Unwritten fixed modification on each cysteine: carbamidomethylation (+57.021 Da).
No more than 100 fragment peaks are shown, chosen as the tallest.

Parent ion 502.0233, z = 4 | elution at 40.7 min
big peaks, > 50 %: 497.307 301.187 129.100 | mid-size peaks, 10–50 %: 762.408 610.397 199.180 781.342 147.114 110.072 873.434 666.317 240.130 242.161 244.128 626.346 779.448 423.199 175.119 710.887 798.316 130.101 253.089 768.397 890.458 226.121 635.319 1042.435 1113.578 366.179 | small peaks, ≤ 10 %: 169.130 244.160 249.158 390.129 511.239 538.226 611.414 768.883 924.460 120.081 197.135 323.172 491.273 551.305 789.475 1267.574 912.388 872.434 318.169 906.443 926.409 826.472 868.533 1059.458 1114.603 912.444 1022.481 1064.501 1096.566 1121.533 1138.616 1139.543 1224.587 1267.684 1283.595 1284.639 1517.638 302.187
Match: LIDKDGIHDMEKLPVGPK (90%)
Monoisotopic mass: 2004.0714 Da | Precursor error: -3.6 ppm | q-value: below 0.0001
Fragment matches:
110.072: imm(H)
129.100: y_1-H2O
147.114: y_1
199.180: a_2
249.158: y_5 2+
301.187: y_3
366.179: internal IHD
423.199: b_11 3+
491.273: y_9-NH3 2+
497.307: y_5
610.397: y_6
710.887: y_13 2+
768.397: y_14 2+
1096.566: y_10-NH3
1113.578: y_10
1121.533: b_10-NH3
1267.574: b_11

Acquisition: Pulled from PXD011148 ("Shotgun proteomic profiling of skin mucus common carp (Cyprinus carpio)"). Sample origin: Cyprinus carpio. Recorded for this sample: material: skin mucus; treatment: non-exposed control; group: non-exposed control. Cleavage enzyme: trypsin. Data were collected on TripleTOF 5600.